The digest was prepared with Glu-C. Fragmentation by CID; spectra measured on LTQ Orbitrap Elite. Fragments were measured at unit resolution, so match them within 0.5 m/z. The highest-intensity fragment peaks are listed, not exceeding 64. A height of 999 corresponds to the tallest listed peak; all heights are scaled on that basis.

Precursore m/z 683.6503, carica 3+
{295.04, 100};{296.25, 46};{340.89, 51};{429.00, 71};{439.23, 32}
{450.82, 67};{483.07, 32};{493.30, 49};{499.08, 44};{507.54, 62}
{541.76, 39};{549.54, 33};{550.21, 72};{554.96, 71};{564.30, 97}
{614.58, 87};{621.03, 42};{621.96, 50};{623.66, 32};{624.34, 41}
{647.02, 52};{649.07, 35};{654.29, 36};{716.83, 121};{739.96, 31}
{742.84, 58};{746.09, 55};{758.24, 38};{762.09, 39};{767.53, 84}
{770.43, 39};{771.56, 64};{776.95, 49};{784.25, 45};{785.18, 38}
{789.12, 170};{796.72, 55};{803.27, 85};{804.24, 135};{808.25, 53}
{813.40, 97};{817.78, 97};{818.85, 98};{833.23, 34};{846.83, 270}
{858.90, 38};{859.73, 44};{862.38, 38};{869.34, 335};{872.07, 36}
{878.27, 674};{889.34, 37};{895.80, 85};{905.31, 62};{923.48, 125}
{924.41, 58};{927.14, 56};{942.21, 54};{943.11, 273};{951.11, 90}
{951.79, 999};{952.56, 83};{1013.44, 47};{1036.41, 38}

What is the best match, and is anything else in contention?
{"TYTHNWPLLDTSHSTFE": "near certain"}

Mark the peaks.
| m/z | ion |
|---|---|
| 295.04 | y2 |
| 483.07 | y4 |
| 716.83 | y12++ |
| 803.27 | b6 |
| 808.25 | y7 |
| 818.85 | b14-NH3++ or b14-H2O++ |
| 869.34 | b15-H2O++ or b15-NH3++ |
| 878.27 | b15++ |
| 923.48 | y8 |
| 924.41 | y8 isotope |
| 951.79 | b16++ |
| 1013.44 | b8 |
| 1036.41 | y9 |